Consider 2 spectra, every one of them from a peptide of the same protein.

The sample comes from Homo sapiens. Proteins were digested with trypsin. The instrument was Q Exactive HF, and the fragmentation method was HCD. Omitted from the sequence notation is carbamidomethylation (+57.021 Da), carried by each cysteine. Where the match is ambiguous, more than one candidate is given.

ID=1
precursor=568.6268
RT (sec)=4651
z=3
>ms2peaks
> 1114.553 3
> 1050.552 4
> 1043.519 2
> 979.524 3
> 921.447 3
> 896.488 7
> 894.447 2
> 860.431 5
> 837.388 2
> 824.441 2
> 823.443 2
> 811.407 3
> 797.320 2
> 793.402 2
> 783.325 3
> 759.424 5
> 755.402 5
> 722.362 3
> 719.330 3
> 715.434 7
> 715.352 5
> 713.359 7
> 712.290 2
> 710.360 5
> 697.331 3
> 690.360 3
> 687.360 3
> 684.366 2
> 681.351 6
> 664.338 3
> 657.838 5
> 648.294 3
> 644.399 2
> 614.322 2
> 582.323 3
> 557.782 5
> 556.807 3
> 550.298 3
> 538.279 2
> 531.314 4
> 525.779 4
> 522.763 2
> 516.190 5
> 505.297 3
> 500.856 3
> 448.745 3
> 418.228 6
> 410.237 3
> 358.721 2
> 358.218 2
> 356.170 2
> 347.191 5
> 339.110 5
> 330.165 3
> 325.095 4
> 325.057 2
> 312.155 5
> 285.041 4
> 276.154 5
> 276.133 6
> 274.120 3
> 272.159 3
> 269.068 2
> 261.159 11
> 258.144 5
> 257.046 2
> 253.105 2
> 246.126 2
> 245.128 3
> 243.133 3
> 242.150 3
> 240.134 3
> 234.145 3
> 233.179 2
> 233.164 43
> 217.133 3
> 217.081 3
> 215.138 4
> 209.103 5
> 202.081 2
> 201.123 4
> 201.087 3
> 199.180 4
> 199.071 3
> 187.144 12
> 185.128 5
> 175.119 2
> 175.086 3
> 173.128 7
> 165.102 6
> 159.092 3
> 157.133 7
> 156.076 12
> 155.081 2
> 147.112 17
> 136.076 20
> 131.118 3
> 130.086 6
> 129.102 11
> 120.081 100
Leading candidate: FLESIAM(ox)HDIIAAEK
Conf.: 99%
Fragment assignments:
147.112,y1 +K
276.154,y2 +E
347.191,y3 +A
418.228,y4 +A
531.314,y5 +I
644.399,y6 +I
759.424,y7 +D
896.488,y8 +H
448.745,y8++
1043.519,y9 +M(ox)
1114.553,y10 +A
557.782,y10++
614.322,y11++ +I
657.838,y12++ +S
722.362,y13++ +E
261.159,b2 +FL
129.102,y1-H2O
130.086,y1-NH3
258.144,y2-H2O
330.165,y3-NH3
979.524,y9-CH4SO
1050.552,y10-CH4SO
525.779,y10-CH4SO++
582.323,y11-CH4SO++
690.360,y13-CH4SO++
713.359,y13-H2O++
233.164,a2
157.133,internal-IA-CO
173.128,internal-SI-CO
185.128,internal-IA
199.071,internal-ES-H2O
201.087,internal-AE
201.123,internal-SI
215.138,internal-LE-CO
217.081,internal-ES
243.133,internal-LE
272.159,internal-SIA
120.081,F immonium

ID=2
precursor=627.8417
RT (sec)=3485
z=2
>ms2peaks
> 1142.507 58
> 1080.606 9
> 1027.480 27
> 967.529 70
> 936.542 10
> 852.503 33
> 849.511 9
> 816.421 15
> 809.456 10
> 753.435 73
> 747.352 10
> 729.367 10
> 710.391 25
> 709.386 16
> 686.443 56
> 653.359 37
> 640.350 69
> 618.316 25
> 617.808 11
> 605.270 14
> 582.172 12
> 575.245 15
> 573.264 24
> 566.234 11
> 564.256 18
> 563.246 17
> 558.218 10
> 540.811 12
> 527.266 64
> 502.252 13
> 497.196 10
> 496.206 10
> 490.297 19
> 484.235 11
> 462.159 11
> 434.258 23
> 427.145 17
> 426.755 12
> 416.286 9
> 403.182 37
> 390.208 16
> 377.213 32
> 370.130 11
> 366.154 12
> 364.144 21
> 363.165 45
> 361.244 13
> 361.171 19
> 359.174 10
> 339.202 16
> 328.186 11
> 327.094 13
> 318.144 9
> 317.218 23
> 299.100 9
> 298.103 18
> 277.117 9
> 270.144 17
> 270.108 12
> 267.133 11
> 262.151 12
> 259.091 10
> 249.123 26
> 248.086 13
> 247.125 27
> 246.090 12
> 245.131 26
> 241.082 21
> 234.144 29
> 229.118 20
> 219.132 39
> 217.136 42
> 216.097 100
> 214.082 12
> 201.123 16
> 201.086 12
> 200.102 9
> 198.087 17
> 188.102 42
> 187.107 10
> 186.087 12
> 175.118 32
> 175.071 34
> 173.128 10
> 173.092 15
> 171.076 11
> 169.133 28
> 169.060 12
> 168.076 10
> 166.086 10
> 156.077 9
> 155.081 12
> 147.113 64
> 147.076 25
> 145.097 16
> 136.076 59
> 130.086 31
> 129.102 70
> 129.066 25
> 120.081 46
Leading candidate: SSIDVLLHQSR
Conf.: 99%
Fragment assignments:
175.118,y1 +R
262.151,y2 +S
390.208,y3 +Q
527.266,y4 +H
640.350,y5 +L
753.435,y6 +L
852.503,y7 +V
426.755,y7++
967.529,y8 +D
1080.606,y9 +I
540.811,y9++
175.071,b2 +SS
403.182,b4 +ID
502.252,b5 +V
270.144,b3-H2O
484.235,b5-H2O
147.076,a2
328.186,internal-IDV

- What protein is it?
  DNA-dependent protein kinase catalytic subunit (PRKDC, P78527).